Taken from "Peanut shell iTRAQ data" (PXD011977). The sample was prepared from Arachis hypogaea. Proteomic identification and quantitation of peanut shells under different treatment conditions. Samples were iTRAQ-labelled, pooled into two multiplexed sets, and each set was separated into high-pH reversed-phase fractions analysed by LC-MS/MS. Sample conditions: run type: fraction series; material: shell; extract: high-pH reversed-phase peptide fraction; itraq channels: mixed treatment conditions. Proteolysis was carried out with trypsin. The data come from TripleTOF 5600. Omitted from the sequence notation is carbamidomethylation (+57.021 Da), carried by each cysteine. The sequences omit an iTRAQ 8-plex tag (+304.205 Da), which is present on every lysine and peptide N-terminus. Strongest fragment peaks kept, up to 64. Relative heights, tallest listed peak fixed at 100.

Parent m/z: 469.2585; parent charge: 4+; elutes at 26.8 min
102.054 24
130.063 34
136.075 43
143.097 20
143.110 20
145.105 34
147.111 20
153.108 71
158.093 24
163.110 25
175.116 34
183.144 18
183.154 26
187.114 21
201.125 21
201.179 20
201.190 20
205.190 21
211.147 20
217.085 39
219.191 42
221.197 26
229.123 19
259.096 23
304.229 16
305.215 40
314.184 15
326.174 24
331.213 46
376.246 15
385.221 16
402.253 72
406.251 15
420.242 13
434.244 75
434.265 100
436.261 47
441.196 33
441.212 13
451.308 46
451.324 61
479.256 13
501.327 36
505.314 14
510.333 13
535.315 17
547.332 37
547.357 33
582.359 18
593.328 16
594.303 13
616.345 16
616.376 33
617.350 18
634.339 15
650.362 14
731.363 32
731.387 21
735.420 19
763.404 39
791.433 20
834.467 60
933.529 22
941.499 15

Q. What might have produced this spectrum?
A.
1. EISEAVPIDDVAGVR | secure

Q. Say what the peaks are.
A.
- imm E, 102.054
- y1-NH3, 158.093
- y1, 175.116
- cleaved tag, 305.215
- y3-NH3, 314.184
- y3, 331.213
- y4-NH3, 385.221
- y4, 402.253
- int. PIDD, 441.196
- b2, 547.332
- y6, 616.345
- y7, 731.363
- a4, 735.420
- b4, 763.404
- b5, 834.467
- b6, 933.529
- y9, 941.499

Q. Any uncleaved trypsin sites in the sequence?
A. Count: 0.

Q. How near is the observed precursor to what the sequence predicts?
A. The calculated m/z equals 469.2598; accordingly, the error equals -2.7 ppm.